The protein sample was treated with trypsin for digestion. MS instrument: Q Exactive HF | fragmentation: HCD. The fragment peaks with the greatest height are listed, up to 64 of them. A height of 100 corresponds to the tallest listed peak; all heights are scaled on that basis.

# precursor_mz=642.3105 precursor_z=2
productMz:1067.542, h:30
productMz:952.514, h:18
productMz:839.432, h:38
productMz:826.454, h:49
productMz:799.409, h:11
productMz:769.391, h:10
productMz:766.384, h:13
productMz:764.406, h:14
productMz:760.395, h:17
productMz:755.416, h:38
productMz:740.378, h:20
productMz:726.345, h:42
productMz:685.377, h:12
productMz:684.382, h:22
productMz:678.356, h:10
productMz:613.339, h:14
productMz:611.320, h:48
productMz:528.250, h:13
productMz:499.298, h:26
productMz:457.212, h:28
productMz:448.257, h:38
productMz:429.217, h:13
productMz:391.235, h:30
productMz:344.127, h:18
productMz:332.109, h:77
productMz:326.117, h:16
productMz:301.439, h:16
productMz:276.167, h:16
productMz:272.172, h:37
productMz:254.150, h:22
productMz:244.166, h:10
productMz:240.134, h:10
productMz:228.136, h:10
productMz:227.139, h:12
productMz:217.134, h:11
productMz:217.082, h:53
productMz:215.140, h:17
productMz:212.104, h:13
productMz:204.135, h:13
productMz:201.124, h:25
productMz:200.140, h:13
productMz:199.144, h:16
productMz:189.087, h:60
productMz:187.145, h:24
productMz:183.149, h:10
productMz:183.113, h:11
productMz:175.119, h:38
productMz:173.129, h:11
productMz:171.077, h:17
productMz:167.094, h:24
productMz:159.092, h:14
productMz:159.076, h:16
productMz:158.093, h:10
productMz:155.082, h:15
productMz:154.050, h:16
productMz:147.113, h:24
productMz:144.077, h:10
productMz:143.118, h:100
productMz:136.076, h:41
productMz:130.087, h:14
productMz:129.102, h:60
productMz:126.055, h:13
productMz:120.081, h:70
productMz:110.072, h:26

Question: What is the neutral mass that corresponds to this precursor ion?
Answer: That works out to 1282.606 Da: (m/z − 1.00728) × 2.

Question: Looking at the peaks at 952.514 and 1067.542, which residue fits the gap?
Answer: The step is 115.028; aspartate (D) has residue mass 115.027 and matches it.

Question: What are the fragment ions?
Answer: 120.081 = immonium F; 129.102 = y1-H2O; 130.087 = y1-NH3; 136.076 = immonium Y; 147.113 = y1; 189.087 = a2; 217.082 = b2; 332.109 = b3; 391.235 = y3; 448.257 = y4; 611.320 = y5; 726.345 = y6; 839.432 = y7; 952.514 = y8; 1067.542 = y9

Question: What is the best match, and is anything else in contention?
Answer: {"SEDLLDYGPFK": "firm"}

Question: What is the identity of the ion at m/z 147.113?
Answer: mz=147.113; ion=y1; description=the last residue (K), charge 1+

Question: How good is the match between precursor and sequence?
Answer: The mass error is -1.3 ppm, as the calculated m/z is 642.3113.

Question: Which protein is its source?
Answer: Dolichyl-diphosphooligosaccharide--protein glycosyltransferase subunit 1 (RPN1, A0A3Q2HGV6), residues 196 to 206; number of other genes with the same peptide: 1.